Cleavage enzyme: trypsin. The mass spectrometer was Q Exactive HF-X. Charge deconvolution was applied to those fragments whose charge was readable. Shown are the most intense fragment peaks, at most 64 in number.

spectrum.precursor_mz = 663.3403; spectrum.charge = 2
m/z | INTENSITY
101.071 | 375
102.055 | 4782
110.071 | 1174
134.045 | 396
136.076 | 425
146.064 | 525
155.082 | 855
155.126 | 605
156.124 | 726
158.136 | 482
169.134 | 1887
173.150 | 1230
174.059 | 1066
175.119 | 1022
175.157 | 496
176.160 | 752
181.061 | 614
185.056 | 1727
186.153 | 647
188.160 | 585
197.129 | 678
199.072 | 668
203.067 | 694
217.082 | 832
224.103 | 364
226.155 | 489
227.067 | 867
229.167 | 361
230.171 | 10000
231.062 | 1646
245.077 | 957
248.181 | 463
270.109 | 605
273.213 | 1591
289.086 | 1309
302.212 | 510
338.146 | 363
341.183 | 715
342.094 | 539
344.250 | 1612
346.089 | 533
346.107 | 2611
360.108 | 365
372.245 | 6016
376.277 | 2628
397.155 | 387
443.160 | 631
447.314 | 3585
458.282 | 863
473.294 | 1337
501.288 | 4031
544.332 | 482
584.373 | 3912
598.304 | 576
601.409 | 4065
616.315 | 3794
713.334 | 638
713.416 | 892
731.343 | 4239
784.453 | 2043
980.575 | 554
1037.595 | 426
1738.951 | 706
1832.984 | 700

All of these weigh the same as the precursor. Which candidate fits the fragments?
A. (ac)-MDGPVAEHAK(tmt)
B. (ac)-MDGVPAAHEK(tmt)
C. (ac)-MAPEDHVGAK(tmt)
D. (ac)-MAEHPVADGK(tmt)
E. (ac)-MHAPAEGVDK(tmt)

Select A ((ac)-MDGPVAEHAK(tmt)).

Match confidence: 99%
Annotation:
| m/z | ion |
|---|---|
| 102.06 | imm. E |
| 110.07 | imm. H |
| 146.06 | a1 |
| 174.06 | b1 |
| 230.17 | cleaved tag |
| 270.11 | internal DGP |
| 289.09 | b2 |
| 338.15 | internal AEH |
| 346.11 | b3 |
| 376.28 | y1 |
| 443.16 | b4 |
| 447.31 | y2 |
| 584.37 | y3 |
| 713.42 | y4 |
| 784.45 | y5 |
| 980.58 | y7 |
| 1037.60 | y8 |